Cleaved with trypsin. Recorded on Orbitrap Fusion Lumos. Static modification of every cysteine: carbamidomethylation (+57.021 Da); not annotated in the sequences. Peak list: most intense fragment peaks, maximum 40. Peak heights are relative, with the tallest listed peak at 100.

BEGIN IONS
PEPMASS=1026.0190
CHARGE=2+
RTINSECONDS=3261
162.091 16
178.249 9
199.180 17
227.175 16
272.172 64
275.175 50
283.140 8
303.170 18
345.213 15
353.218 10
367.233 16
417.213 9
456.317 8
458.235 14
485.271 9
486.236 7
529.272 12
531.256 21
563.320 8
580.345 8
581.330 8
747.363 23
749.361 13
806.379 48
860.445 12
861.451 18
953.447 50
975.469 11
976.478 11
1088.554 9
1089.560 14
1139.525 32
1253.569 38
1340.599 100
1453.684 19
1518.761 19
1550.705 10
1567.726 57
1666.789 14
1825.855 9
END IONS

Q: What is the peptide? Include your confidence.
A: LLGTVNLSNWFGGYAGEPR [confident]

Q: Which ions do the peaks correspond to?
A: a2 = 199.180 | b2 = 227.175 | y2 = 272.172 | b4-H2O = 367.233 | y4 = 458.235 | y5 = 529.272 | b6-H2O = 580.345 | b6-NH3 = 581.330 | y7 = 749.361 | y8 = 806.379 | y9 = 953.447 | y10 = 1139.525 | y11 = 1253.569 | y12 = 1340.599 | y13 = 1453.684 | y14-NH3 = 1550.705 | y14 = 1567.726 | y15 = 1666.789

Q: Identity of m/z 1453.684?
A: Assignment for m/z 1453.684: y13, i.e. the last 13 residues (LSNWFGGYAGEPR), charge 1+.

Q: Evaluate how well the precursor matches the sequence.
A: That is an error of -1.8 ppm, since the calculated m/z is 1026.0209.

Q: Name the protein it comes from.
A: OmpA family protein (CLI71_07810, A0A2A6EE60), residues 97 to 115 (not unique: other genes encoding it, 1).